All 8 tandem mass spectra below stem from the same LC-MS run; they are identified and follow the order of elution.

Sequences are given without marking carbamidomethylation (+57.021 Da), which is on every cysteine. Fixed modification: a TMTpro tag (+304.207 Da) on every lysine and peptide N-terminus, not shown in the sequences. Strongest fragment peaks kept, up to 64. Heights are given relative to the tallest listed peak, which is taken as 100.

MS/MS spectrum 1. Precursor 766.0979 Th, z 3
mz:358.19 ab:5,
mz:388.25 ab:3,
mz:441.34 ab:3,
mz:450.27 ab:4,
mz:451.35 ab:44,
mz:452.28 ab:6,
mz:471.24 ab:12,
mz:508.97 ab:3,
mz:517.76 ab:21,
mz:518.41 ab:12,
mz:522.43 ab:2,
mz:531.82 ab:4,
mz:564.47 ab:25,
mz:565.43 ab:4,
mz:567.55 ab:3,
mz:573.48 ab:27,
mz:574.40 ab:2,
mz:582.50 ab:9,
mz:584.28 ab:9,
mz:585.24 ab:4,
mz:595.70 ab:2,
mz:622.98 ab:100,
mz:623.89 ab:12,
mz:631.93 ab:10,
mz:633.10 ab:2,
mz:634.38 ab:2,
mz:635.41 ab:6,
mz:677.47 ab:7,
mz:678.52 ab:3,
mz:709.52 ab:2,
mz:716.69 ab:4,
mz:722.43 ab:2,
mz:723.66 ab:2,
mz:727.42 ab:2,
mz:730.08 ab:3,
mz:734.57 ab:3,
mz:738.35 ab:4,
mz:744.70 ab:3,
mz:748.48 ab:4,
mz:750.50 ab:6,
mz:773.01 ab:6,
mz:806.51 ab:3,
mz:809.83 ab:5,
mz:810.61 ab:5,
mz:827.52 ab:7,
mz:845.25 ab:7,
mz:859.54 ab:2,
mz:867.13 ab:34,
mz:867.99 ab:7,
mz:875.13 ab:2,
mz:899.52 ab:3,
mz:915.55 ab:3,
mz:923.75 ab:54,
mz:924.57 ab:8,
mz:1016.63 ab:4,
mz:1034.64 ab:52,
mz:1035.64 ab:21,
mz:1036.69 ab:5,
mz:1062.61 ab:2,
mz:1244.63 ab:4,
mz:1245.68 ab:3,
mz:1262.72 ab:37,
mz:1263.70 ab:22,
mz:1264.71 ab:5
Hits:
- TAYSTAYTVPMELLK [very strong]
Fragment assignments: y1 451.35; y1 isotope 452.28; y6++ 517.76; b7++ 531.82; y2 564.47; y2 isotope 565.43; y7++ 567.55; b8-H2O++ 573.48; b8++ 582.50; b9-H2O++ 622.98; b9++ 631.93; y3 677.47; y3 isotope 678.52; b4 727.42; y4 806.51; b13++ 867.13; b6 899.52; b14++ 923.75; y6-H2O 1016.63; y6 1034.64; y6 isotope 1035.64; b7 1062.61; b9-H2O 1244.63; b9-H2O isotope 1245.68; b9 1262.72; b9 isotope 1263.70

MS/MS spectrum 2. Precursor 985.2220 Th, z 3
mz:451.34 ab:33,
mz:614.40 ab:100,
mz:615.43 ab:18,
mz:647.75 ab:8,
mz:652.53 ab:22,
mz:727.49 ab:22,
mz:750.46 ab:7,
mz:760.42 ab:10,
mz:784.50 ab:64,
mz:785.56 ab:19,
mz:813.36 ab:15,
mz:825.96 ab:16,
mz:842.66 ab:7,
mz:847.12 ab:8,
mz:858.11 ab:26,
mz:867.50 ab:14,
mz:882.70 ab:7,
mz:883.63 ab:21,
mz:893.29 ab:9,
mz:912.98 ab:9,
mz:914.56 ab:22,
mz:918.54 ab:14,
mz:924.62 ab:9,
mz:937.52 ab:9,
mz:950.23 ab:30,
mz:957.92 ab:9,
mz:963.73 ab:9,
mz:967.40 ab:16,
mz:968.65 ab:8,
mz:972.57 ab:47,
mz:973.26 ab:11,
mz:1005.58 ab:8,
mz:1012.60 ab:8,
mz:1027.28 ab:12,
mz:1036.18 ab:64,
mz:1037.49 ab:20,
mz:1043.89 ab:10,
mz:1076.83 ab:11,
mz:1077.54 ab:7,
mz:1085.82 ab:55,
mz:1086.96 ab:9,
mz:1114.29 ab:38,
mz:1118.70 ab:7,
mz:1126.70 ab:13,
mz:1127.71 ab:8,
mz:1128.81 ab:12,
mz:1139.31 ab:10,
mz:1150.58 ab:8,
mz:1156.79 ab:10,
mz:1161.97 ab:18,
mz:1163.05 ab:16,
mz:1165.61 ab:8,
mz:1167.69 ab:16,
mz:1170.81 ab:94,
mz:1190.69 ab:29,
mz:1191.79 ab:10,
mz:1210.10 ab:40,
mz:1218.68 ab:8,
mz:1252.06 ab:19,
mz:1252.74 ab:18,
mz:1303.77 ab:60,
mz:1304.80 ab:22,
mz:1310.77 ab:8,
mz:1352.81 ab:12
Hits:
- DVLQSASGQLPATAALNEVGIYK [very strong]
Fragment assignments: y1 451.34; y2 614.40; y2 isotope 615.43; y3 727.49; b4 760.42; y4 784.50; y4 isotope 785.56; y13++ 825.96; b15++ 858.11; y14++ 882.70; y5 883.63; b16++ 914.56; b6 918.54; b7 1005.58; y6 1012.60; b18-H2O++ 1027.28; b18++ 1036.18; b19-H2O++ 1076.83; b19++ 1085.82; b20++ 1114.29; y7 1126.70; y7 isotope 1127.71; y20++ or b21-H2O++ 1161.97; b21++ 1170.81; b9 1190.69; b9 isotope 1191.79; b10 1303.77; b10 isotope 1304.80; y9 1310.77

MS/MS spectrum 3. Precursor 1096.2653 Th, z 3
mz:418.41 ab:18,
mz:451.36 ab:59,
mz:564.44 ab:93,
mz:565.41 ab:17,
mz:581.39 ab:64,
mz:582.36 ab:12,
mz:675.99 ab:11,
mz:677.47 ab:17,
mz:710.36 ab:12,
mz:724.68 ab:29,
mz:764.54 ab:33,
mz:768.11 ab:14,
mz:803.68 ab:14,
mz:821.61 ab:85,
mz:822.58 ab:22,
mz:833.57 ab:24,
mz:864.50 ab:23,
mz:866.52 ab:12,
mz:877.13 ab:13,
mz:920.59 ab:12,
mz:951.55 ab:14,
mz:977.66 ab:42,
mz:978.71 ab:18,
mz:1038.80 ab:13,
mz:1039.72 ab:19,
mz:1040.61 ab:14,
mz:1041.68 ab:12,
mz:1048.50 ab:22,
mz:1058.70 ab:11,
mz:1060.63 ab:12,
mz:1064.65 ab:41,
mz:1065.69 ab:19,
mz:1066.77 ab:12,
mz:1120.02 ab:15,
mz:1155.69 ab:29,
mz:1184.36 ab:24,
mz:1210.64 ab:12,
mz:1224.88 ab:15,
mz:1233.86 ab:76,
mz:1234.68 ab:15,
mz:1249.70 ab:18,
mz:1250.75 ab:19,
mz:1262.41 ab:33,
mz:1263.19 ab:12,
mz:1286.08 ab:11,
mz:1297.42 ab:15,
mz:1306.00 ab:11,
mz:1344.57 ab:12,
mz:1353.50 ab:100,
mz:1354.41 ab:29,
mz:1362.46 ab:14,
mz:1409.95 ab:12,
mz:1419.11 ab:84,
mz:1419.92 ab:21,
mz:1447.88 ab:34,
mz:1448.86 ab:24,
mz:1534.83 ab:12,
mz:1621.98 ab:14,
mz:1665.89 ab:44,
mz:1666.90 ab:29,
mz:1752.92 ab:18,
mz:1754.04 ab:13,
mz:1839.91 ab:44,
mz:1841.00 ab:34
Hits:
- LYPGESIGQTSDISSPELMGVGSLLK [very strong]
Fragment assignments: b1 418.41; y1 451.36; y2 564.44; y2 isotope 565.41; b2 581.39; b2 isotope 582.36; y10++ or b10++ 675.99; y3 677.47; y11++ 724.68; y4 764.54; y12++ 768.11; y5 821.61; y5 isotope 822.58; b13++ 833.57; b5 864.50; b14++ 877.13; y6 or b15++ 920.59; b6 951.55; y7 977.66; y7 isotope 978.71; b7 1064.65; b7 isotope 1065.69; b19++ 1155.69; b20++ 1184.36; b21-H2O++ 1224.88; b21++ 1233.86; b9 1249.70; b22++ 1262.41; b23++ 1306.00; y24++ or b24-H2O++ 1353.50; b24++ 1362.46; b25-H2O++ 1409.95; b25++ 1419.11; y11 1447.88; y11 isotope 1448.86; y12 or b12-H2O 1534.83; y13 1621.98; b13 1665.89; b13 isotope 1666.90; b14 1752.92; b14 isotope 1754.04; b15 1839.91; b15 isotope 1841.00

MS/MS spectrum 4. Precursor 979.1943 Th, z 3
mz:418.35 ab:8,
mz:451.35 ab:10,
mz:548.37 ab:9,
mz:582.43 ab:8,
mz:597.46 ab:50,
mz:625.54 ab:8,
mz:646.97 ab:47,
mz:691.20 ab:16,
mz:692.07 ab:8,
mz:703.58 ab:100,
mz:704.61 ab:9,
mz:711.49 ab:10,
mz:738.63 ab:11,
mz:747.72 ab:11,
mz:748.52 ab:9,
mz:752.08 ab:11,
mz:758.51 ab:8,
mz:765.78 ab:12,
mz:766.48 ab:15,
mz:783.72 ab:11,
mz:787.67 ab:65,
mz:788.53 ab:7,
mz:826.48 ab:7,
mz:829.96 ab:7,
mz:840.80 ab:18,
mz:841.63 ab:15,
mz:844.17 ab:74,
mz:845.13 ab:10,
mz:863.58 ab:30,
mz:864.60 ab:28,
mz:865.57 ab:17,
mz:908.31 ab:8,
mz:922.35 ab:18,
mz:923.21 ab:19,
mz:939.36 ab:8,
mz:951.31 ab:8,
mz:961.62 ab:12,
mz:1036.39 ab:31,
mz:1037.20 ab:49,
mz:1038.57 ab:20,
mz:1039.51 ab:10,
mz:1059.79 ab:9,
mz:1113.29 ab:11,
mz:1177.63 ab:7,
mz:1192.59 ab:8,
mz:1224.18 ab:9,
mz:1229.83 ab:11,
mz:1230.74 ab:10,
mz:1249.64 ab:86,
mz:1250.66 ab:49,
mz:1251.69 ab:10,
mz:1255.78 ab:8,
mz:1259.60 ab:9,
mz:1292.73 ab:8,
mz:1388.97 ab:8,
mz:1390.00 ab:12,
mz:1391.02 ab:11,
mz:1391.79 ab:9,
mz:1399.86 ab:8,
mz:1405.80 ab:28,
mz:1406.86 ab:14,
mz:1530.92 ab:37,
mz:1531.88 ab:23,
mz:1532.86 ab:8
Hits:
- FRENVQDVLPALPNPDDYFLLR [strong]
Fragment assignments: y4 548.37; b7++ 597.46; y10++ 625.54; b8++ 646.97; b9++ 703.58; y5 711.49; b10++ 752.08; y13++ 765.78; b11++ 787.67; y6 826.48; b12++ 844.17; y8 1038.57; y8 isotope 1039.51; b17++ 1113.29; y10 1249.64; y10 isotope 1250.66; b8 1292.73; b9-NH3 1388.97; b9 1405.80; b9 isotope 1406.86; y13 1530.92; y13 isotope 1531.88

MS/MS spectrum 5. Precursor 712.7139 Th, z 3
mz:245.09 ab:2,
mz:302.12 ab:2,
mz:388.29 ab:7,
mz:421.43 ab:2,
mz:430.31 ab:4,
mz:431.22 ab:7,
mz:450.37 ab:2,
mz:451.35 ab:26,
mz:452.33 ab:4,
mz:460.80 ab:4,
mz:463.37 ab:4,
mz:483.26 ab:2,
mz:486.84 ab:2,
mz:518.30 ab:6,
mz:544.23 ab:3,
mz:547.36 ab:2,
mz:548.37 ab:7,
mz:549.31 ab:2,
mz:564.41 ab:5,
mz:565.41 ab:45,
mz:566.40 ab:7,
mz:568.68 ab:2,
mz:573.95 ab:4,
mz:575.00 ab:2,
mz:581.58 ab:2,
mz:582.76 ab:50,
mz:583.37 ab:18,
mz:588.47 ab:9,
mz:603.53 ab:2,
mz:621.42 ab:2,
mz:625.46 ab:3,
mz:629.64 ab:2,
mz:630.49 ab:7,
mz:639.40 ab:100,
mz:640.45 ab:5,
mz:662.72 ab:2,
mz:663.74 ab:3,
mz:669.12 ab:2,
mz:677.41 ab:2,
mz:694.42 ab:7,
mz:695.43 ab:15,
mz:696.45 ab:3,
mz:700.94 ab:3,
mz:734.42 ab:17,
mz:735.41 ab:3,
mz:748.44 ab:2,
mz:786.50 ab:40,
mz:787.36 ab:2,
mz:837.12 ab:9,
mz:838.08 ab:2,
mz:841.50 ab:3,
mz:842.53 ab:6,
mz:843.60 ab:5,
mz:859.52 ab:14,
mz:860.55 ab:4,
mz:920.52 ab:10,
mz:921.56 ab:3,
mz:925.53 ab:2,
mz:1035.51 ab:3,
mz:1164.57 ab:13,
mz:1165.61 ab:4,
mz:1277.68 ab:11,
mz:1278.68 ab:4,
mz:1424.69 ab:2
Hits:
- NDSIWDELFFNK [very strong]
Fragment assignments: y4++ 430.31; y1 451.35; y1 isotope 452.33; b6++ 518.30; y2-H2O 547.36; y2-NH3 548.37; y2-NH3 isotope 549.31; y2 565.41; y2 isotope 566.40; b7-H2O++ 573.95; b7++ 582.76; b8-H2O++ 630.49; b8++ 639.40; y3-H2O 694.42; y3-NH3 695.43; y3-NH3 isotope 696.45; b4 734.42; b4 isotope 735.41; b10++ 786.50; y4-H2O 841.50; y4-NH3 842.53; y4 859.52; y4 isotope 860.55; b5 920.52; b5 isotope 921.56; b6 1035.51; b7 1164.57; b7 isotope 1165.61; b8 1277.68; b8 isotope 1278.68; b9 1424.69

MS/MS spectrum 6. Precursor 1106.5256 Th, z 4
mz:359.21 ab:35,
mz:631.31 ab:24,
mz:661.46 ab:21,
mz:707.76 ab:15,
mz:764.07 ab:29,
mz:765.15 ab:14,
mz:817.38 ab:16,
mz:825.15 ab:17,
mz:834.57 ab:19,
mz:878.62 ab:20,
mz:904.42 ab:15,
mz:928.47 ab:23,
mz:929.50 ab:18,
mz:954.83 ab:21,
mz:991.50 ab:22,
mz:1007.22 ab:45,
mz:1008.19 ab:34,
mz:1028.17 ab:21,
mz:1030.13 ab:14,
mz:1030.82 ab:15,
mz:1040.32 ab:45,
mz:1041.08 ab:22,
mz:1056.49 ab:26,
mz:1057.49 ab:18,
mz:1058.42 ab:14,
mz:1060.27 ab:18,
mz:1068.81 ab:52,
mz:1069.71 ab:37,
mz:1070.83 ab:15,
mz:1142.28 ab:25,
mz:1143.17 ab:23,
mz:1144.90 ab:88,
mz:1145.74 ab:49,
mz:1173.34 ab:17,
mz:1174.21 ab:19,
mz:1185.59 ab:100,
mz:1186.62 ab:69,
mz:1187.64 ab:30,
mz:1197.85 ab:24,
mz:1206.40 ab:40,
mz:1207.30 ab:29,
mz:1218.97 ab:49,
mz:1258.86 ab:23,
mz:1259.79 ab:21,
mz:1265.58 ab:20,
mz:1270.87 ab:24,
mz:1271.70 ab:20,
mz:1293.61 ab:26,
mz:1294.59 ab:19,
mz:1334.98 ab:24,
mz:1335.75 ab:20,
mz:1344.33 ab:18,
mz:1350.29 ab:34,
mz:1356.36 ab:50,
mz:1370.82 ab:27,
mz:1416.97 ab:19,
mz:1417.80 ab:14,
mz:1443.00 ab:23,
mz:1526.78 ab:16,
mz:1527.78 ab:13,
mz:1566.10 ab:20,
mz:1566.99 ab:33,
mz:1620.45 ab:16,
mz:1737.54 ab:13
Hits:
- MYTDIQEPMLSAAQEQFGGNPFASLVSNTSSGEGSQPSR [strong]
Fragment assignments: y3 359.21; y6 631.31; b10++ 764.07; y8 817.38; b13++ 878.62; y9 904.42; b5 928.47; y19++ 954.83; y10 991.50; b15++ 1007.22; y21++ 1040.32; b6 1056.49; b6 isotope 1057.49; y22++ 1068.81; y23++ 1142.28; b7 1185.59; b7 isotope 1186.62; y12 or y24++ 1206.40; b20++ 1258.86; b8-NH3 1265.58; y25++ 1270.87; y13 1293.61; y13 isotope 1294.59; y26++ 1334.98; b10 1526.78; b10 isotope 1527.78; b26++ 1566.10

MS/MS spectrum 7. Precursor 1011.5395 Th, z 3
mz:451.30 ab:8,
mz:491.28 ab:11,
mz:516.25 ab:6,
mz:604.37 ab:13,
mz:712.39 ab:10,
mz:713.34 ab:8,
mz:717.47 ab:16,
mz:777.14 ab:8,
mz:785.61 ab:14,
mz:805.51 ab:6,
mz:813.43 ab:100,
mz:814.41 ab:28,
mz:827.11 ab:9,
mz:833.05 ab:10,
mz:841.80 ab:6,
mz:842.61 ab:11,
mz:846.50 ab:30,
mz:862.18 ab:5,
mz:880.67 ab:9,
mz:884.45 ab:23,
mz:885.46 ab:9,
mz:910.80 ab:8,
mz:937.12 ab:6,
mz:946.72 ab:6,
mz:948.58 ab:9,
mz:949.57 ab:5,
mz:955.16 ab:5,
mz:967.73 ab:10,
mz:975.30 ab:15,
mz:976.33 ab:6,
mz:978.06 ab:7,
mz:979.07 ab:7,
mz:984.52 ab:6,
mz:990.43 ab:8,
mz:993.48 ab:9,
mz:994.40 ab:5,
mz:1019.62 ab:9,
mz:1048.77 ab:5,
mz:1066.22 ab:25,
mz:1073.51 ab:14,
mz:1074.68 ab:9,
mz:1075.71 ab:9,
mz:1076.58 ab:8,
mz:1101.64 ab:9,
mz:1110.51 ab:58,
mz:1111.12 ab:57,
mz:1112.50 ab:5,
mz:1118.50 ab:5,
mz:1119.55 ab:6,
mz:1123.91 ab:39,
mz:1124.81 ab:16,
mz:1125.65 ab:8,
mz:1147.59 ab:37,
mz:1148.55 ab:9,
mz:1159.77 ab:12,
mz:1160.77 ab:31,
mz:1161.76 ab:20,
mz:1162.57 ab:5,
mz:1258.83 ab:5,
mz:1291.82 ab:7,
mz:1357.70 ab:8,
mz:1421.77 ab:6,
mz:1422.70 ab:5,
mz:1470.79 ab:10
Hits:
- SWAQELGAPIISIDYSLAPEAPFPR [strong]
Fragment assignments: y4 516.25; y7 813.43; y7 isotope 814.41; b13-H2O++ 827.11; y8 884.45; y8 isotope 885.46; b15++ 975.30; y18++ 979.07; b6 1019.62; b17-H2O++ 1066.22; b7 1076.58; b18-H2O++ 1101.64; b18++ 1110.51; b8 1147.59; b8 isotope 1148.55; b10 1357.70; b11 1470.79

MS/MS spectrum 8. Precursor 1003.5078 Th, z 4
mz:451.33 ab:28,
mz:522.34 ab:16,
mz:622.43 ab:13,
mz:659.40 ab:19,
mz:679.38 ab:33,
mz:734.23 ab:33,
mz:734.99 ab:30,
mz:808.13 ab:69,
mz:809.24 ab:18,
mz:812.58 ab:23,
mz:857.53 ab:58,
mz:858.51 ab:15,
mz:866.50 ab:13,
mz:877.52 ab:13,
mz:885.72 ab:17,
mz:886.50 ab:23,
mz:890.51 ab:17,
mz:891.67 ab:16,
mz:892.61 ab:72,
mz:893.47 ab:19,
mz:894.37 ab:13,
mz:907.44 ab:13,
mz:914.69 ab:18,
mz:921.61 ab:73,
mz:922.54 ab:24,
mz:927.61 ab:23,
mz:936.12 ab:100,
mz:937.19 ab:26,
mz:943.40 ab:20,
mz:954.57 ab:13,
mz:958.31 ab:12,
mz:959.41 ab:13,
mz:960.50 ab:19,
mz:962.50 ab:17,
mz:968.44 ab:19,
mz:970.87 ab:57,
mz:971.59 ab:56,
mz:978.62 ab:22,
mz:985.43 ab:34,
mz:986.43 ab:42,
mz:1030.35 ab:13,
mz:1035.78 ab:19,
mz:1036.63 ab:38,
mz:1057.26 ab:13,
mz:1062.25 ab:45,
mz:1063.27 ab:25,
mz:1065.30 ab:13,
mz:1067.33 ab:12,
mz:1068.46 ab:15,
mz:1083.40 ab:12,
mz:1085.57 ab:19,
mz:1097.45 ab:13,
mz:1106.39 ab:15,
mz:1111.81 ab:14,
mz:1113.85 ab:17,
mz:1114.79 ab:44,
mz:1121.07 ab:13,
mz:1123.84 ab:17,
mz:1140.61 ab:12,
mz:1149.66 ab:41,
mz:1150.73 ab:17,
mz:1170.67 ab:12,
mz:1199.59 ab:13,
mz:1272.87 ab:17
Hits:
- VNYGQSTDINAFVGAVSLSCSDSGLWAVEGGNK [very strong]
Fragment assignments: y1 451.33; y3 622.43; y4 679.38; b12++ or y5 808.13; y13++ 812.58; b5 866.50; y6-NH3 890.51; y14++ 892.61; y6 907.44; y15++ 936.12; y7-H2O 960.50; b16++ 970.87; y7 978.62; b18-H2O++ 1062.25; y18++ 1085.57; b19++ 1114.79; y19++ 1121.07; y20++ 1149.66; y21++ 1199.59; y22++ 1272.87

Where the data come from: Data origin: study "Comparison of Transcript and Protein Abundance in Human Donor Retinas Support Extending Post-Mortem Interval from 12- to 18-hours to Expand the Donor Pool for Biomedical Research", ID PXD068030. Source species: Homo sapiens. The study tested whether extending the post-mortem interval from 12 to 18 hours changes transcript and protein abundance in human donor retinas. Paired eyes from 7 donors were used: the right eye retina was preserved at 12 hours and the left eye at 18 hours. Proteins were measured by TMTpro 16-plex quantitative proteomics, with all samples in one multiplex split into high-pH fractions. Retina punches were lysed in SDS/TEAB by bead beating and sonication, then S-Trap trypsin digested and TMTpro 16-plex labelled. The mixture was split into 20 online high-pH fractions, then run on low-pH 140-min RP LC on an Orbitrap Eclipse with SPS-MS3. Sample conditions: material: retina (macular punch inferior to fovea); mixed in multiplex: post-mortem interval 12 h and 18 h, 7 donors; fraction: high pH fraction 30% acetonitrile. Digested with trypsin. The instrument in this experiment was Orbitrap Eclipse; ions were fragmented by CID. Expect fragment mass errors of up to 0.5 m/z.